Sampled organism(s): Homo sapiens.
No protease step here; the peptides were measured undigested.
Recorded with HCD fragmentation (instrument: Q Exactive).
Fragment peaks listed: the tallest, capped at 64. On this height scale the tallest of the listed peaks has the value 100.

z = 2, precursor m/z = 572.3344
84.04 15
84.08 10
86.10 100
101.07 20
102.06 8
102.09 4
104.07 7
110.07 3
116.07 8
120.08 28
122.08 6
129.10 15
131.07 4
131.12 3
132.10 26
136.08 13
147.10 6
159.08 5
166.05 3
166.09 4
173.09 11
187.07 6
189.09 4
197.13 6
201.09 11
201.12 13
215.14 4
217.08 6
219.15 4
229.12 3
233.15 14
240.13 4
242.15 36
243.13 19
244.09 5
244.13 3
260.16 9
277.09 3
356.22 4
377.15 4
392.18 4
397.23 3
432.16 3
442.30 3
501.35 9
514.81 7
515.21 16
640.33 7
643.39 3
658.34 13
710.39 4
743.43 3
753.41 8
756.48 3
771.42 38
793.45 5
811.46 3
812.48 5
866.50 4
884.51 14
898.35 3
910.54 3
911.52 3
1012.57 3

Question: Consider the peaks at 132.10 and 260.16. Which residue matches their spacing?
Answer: For a gap of 128.06, the match is glutamine (Q), with residue mass 128.06.

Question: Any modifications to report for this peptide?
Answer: No reportable modification.

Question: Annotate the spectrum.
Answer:
m/z 132.10: y1
m/z 260.16: y2
m/z 201.09: b2
m/z 658.34: b6
m/z 771.42: b7
m/z 884.51: b8
m/z 1012.57: b9
m/z 242.15: y2-H2O
m/z 243.13: y2-NH3
m/z 356.22: y3-NH3
m/z 640.33: b6-H2O
m/z 753.41: b7-H2O
m/z 866.50: b8-H2O
m/z 173.09: a2
m/z 743.43: a7
m/z 201.12: internal-SI
m/z 442.30: internal-KSII
m/z 84.04: immonium E-H2O
m/z 84.08: immonium K-NH3
m/z 86.10: immonium L/I
m/z 101.07: immonium Q
m/z 102.06: immonium E

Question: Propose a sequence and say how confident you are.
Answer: AEEKSIILQL
P(correct): 99%

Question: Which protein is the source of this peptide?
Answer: Mitogen-activated protein kinase kinase kinase 4 (MAP3K4, Q9Y6R4), residues 870 to 879.